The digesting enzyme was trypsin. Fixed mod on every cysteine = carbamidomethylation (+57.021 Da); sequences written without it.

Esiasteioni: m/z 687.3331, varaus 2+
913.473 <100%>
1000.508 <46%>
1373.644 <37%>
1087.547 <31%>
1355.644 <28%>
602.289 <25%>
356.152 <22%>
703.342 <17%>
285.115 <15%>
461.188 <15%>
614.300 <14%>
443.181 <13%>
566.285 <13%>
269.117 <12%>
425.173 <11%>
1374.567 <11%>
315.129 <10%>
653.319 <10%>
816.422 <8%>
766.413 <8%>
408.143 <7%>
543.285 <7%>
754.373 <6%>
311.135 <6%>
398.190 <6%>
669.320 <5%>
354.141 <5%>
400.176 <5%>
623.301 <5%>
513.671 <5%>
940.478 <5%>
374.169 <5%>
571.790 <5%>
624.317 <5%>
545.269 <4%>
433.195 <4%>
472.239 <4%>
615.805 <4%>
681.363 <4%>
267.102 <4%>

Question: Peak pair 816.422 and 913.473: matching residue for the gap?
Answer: A residue mass of 97.053, that of proline (P), matches the observed gap of 97.051.

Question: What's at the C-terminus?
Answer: E, that is, glutamate.

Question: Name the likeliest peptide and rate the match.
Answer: GASASSPLTGFLHE - 99%

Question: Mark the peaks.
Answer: 285.115 y2, 545.269 y4, 602.289 y5, 703.342 y6, 816.422 y7, 913.473 y8, 1000.508 y9, 1087.547 y10, 623.301 y12++, 374.169 b5, 614.300 y12-H2O++, 356.152 b5-H2O, 443.181 b6-H2O, 653.319 b8-H2O, 754.373 b9-H2O

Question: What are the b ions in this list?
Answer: b5.

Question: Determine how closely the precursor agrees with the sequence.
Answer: The m/z calculates to 687.3384, so the error is -7.7 ppm.